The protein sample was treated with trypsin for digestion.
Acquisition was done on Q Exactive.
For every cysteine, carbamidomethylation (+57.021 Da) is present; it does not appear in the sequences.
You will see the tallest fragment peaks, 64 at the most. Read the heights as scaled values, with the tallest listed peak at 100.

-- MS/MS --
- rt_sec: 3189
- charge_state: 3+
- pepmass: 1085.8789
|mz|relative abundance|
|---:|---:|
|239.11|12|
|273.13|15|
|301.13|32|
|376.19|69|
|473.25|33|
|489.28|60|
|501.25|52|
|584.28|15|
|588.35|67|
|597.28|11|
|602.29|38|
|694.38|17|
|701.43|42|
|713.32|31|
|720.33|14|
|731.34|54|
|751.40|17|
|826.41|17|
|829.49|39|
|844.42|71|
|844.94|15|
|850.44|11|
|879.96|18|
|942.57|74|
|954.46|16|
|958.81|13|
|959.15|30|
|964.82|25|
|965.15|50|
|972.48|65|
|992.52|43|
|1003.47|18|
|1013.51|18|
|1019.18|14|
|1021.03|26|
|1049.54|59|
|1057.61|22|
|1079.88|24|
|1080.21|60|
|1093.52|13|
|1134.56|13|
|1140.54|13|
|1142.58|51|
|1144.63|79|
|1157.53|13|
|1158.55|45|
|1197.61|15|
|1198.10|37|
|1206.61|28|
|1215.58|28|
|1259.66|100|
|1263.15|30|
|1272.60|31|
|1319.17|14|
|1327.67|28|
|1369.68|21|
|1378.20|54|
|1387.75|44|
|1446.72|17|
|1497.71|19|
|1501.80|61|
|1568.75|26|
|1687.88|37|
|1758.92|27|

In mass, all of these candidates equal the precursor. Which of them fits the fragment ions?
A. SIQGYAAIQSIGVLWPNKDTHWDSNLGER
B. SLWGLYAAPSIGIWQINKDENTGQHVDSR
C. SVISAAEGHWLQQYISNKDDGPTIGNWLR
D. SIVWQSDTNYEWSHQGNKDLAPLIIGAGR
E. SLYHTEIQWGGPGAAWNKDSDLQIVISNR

E - SLYHTEIQWGGPGAAWNKDSDLQIVISNR. Matched b and y ions stand at 0 for A, 1 for B, 0 for C, 0 for D and 36 for E.

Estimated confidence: high
Fragment assignments: 239.11 is int HT; 273.13 is int YH-CO; 301.13 is int YH; 376.19 is y3; 473.25 is a4; 489.28 is y4; 501.25 is b4; 584.28 is b5-H2O; 588.35 is y5; 597.28 is int PGAAWN; 602.29 is b5; 694.38 is y12(2+); 701.43 is y6; 713.32 is b6-H2O; 731.34 is b6; 751.40 is y13(2+); 826.41 is b7-H2O; 829.49 is y7; 844.42 is b7; 879.96 is y15(2+); 942.57 is y8; 954.46 is b8-H2O; 964.82 is y26(3+); 965.15 is y26(3+) iso1; 972.48 is b8; 992.52 is y18(2+); 1019.18 is y27(3+); 1021.03 is y19(2+); 1049.54 is y20(2+); 1057.61 is y9; 1079.88 is parent-H2O(3+); 1080.21 is parent-NH3(3+); 1140.54 is b9-H2O; 1142.58 is y21(2+); 1144.63 is y10; 1157.53 is b21(2+); 1158.55 is b9; 1197.61 is y22-H2O(2+); 1198.10 is y22-NH3(2+); 1206.61 is y22(2+); 1215.58 is b10; 1259.66 is y11; 1263.15 is y23(2+); 1272.60 is b11; 1319.17 is y24-NH3(2+); 1327.67 is y24(2+); 1378.20 is y25(2+); 1387.75 is y12; 1446.72 is y26(2+); 1497.71 is b14; 1501.80 is y13; 1568.75 is b15; 1687.88 is y14; 1758.92 is y15